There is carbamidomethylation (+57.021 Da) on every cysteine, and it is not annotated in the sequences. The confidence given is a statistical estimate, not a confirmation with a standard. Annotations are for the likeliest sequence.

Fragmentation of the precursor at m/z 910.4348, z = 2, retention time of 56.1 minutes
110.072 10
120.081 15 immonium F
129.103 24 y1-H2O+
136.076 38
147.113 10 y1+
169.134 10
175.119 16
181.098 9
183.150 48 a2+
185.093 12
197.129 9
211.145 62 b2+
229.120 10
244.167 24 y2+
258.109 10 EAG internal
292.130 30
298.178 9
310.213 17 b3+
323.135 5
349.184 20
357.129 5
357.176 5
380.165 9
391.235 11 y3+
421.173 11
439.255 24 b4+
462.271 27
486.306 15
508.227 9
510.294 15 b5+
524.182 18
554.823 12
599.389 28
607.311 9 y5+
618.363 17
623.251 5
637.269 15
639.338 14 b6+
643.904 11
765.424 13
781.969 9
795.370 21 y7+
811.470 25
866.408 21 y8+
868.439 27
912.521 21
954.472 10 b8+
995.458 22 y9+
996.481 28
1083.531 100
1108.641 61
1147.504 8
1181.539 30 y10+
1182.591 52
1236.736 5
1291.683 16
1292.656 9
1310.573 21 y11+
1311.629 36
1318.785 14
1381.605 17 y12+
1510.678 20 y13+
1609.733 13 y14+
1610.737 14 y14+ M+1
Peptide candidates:
  PLVEAEWEAGMTDFPK | secure
Calculated mass: 1818.8498 Da
Error: +2.9 ppm
Explained intensity: 37%
Bonds covered: 12 of 15
Protein match: Probable methyltransferase-like protein 25 (METTL25, Q8N6Q8)
Measured neutral mass: 1818.855 Da

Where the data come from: Sampled organism(s): Homo sapiens. The protein sample was treated with trypsin for digestion. Method used for fragmentation: HCD.